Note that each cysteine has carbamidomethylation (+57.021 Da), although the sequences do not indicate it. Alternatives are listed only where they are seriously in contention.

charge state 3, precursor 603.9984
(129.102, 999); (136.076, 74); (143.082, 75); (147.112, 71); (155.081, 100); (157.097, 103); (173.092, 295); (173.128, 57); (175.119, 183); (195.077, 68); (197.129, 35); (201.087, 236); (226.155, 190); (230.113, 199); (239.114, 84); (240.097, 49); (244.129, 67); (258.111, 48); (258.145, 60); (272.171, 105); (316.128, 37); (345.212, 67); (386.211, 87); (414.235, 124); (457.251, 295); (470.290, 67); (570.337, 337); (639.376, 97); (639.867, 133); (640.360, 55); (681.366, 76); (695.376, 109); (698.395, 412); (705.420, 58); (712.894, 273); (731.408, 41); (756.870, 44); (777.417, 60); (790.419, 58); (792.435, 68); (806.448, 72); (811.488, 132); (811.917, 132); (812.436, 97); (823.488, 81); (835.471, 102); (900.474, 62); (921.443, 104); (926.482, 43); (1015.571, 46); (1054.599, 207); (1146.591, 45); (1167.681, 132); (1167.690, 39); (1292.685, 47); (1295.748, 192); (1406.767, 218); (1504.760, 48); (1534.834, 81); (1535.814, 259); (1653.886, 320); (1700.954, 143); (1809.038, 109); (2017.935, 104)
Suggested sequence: GVTQEQIDKIQIANPR, near certain
Mods: none
Formula: C77H132N24O26
Share of listed intensity explained: 60%
Cleavages seen: 13 of 15
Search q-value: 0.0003
Protein: Phosphotriesterase-related protein (v1g177083, A7RFA1)
Residues: 329-344
Species: Nematostella vectensis
Measured neutral mass: 1808.973 Da
Fragment annotation: {"129.102": "a2", "157.097": "b2", "175.119": "y1", "230.113": "internal TQ", "240.097": "internal QE-H2O", "244.129": "internal DK", "258.111": "internal QE", "258.145": "b3", "272.171": "y2", "457.251": "y4", "470.290": "y8^2", "570.337": "y5", "639.376": "y11-H2O^2", "639.867": "y11-NH3^2", "681.366": "y6-NH3", "698.395": "y6", "712.894": "b13^2", "811.488": "y7", "1054.599": "y9", "1167.681": "y10", "1295.748": "y11", "1406.767": "b13-H2O", "1534.834": "y13-H2O", "1535.814": "y13-NH3", "1653.886": "y14"}

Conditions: The origin of the sample is Nematostella vectensis. Protease used: trypsin. What were the spectra measured on? Q Exactive. The peak lists were processed by MaxQuant, which moves fragments of known charge to their 1+ m/z.